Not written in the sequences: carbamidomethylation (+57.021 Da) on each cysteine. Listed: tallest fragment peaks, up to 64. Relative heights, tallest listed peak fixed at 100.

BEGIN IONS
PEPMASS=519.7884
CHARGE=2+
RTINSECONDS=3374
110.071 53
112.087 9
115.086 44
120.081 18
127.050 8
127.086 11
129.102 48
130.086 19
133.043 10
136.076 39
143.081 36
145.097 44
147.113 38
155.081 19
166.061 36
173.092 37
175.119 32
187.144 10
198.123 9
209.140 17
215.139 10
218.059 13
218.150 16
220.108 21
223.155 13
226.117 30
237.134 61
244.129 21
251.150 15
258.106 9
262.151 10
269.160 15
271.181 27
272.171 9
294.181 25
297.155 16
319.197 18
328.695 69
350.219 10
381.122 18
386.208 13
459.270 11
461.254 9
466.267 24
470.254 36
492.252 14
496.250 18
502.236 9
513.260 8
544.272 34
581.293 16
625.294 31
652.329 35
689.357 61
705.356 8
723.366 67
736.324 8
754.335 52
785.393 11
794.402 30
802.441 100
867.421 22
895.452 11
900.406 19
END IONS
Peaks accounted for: imm H 110.071, imm R-17 112.087, y1 175.119, a2 209.140, b2 237.134, b3 350.219, y4 459.270, y8^2 470.254, y6 689.357, y7 802.441
Top hit: VHLTENGLR
Estimated probability: 99%
Other candidates: nothing close
Modified residues: none | Molecular formula: C44H75N15O14 | Mass error: +0.4 ppm | Backbone bonds with an ion: 5 of 8 | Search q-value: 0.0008 | Species: Mus musculus | Observed mass: 1037.562 Da | Residues the ladder does not order: T4-E5, N6-L8
Looks chimeric with: AATAAADFTAK, charge 2, m/z 519.27; its peaks: b2 143.081, y1 147.113, y2 218.150, b3 244.129, y3 319.197, y4 466.267, y5 581.293, y6 652.329, y7 723.366, y8 794.402, y9 895.452

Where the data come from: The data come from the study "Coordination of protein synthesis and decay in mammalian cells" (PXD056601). The analysed material came from Mus musculus. Digestion enzyme: trypsin. Fragmentation: HCD; instrument: Orbitrap Exploris 480.